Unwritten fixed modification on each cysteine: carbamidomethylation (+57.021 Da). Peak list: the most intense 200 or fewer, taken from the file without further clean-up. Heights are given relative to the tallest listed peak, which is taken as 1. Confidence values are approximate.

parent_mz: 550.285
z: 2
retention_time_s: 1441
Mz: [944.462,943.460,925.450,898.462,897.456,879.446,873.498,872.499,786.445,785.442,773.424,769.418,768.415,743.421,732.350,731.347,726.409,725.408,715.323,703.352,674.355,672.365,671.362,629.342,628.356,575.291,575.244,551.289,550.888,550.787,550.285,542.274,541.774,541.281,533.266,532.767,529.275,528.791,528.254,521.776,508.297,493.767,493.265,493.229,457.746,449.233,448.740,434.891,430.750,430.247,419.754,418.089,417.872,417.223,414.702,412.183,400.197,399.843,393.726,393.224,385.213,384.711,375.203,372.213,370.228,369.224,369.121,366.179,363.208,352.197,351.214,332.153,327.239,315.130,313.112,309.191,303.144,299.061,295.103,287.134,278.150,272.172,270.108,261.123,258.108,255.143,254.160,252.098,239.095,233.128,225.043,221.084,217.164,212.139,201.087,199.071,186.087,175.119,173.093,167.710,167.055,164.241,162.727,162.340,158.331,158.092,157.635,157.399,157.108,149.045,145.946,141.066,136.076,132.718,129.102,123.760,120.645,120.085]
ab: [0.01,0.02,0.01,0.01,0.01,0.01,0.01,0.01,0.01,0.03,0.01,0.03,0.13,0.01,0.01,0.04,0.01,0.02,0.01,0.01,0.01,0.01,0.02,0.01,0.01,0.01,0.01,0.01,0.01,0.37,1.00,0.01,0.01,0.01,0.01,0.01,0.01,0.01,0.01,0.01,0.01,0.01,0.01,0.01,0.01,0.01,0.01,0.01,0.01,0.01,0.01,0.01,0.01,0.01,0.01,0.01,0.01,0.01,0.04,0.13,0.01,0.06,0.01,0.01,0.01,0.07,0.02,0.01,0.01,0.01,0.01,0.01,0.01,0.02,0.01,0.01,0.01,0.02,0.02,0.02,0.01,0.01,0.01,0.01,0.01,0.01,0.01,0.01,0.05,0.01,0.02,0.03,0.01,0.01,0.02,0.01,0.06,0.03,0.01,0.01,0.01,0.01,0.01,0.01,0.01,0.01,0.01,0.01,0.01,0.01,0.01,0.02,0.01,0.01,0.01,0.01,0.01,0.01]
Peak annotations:
- 175.119: y1
- 272.172: y2
- 369.224: y3
- 785.442: y6
- 393.224: y6++
- 457.746: y7++
- 493.265: y8++
- 521.776: y9++
- 186.087: b3
- 315.130: b4
- 412.183: b5
- 575.244: b6
- 731.347: b7
- 366.179: b7++
- 414.702: b8++
- 925.450: b9
- 157.108: y1-H2O
- 254.160: y2-H2O
- 255.143: y2-NH3
- 351.214: y3-H2O
- 352.197: y3-NH3
- 508.297: y4-NH3
- 671.362: y5-NH3
- 768.415: y6-NH3
- 384.711: y6-NH3++
- 897.456: y7-NH3
- 448.740: y7-H2O++
- 449.233: y7-NH3++
- 158.092: a3
- 287.134: a4
- 703.352: a7
- 541.281: p-H2O++
- 541.774: p-NH3++
- 550.285: p++
- 173.093: int(AE-CO)
- 201.087: int(AE)
- 233.128: int(PY-CO)
- 258.108: int(GAE)
- 261.123: int(PY)
- 417.223: int(PYR)
- 136.076: imm Y
- 370.228: y3 13C
- 385.213: y6-NH3++ 13C
- 393.726: y6++ 13C
- 493.767: y8++ 13C
- 542.274: p-NH3++ 13C
- 550.787: p++ 13C
- 551.289: p++ 13C2
- 672.365: y5-NH3 13C
- 732.350: b7 13C
- 769.418: y6-NH3 13C
- 786.445: y6 13C
- 898.462: y7-NH3 13C
Match: GGAEPYRPPR 0.99
Mods: none | Chemical formula: C48H74N16O14 | Intensity explained: 83% | Residues whose order the peaks leave open: none

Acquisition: The peptides come from proteins digested with trypsin. Which instrument? Orbitrap Fusion.